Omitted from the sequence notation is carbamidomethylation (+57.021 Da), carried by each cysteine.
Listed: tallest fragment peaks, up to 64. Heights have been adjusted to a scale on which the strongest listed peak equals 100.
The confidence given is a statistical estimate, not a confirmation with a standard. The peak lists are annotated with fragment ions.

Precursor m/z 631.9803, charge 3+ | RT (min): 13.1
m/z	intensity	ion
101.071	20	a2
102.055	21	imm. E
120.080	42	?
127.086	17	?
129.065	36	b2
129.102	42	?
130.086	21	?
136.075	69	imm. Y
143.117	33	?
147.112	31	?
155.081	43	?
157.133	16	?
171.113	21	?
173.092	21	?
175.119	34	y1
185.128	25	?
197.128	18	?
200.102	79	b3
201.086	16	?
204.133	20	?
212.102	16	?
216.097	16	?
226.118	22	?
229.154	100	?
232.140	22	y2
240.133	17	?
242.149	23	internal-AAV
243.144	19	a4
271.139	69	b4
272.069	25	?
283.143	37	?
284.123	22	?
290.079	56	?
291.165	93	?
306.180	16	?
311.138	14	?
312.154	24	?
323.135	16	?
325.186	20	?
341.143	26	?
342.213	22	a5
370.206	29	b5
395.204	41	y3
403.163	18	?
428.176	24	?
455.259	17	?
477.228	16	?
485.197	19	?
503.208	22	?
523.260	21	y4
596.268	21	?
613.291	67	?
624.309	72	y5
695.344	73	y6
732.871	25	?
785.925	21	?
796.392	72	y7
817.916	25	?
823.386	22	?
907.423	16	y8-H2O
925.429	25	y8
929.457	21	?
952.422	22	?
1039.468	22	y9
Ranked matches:
  GAAAVALAETNETATQYGR - 0.99
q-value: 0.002 | Taxon: Dictyostelium discoideum | Stretches of unproven order: G1-A2, A6-T10

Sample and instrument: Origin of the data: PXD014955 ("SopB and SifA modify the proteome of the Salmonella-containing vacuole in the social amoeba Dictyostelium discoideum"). The study covers Dictyostelium discoideum and Salmonella enterica subsp. enterica serovar Typhimurium str. 14028S. Experimental condition: fraction: gel slice 7. Protein cleavage by trypsin. Note that the data were acquired on Q Exactive with HCD fragmentation.